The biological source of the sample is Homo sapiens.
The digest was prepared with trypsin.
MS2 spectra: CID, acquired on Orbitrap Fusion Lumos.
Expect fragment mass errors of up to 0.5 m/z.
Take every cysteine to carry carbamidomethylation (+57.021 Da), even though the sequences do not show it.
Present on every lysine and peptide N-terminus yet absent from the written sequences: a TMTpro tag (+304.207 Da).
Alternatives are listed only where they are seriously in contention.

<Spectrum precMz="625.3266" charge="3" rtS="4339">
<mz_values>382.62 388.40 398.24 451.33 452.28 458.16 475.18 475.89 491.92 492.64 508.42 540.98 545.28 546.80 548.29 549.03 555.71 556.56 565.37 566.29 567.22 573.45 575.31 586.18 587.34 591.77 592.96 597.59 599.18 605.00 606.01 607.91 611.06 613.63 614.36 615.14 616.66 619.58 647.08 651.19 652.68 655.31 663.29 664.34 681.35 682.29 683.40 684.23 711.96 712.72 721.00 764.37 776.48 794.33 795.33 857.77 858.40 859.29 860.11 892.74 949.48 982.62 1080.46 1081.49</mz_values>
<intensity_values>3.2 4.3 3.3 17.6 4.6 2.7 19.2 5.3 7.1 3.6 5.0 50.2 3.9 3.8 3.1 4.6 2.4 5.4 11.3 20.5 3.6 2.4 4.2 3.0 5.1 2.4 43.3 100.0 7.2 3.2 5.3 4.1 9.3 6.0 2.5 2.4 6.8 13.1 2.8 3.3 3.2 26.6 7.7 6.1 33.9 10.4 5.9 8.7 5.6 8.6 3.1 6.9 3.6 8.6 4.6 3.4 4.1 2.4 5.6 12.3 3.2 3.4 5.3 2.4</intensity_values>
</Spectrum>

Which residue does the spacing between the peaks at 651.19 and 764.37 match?
Spacing 113.18 -> leucine or isoleucine (L/I), residue mass 113.08.

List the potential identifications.
GCEIQGMLDDK
P(correct): 0.99

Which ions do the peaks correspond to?
451.33,y1
452.28,y1 M+1
475.18,b6 2+
491.92,y6 2+
540.98,b7 2+
548.29,y2-H2O
566.29,y2
567.22,y2 M+1
597.59,b8 2+
619.58,p-H2O 3+
651.19,b3
655.31,b9 2+
681.35,y3
682.29,y3 M+1
712.72,b10 2+
764.37,b4
794.33,y4
795.33,y4 M+1
949.48,b6
1080.46,b7
1081.49,b7 M+1

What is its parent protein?
RNA helicase aquarius (AQR, O60306), residues 594 to 604.

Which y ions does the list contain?
y1, y2, y3, y4 and y6.

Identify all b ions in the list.
b3, b4, b6, b7, b8, b9 and b10.

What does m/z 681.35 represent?
The peak at m/z 681.35 comes from y3, that is, the last 3 residues (DDK), charge 1+.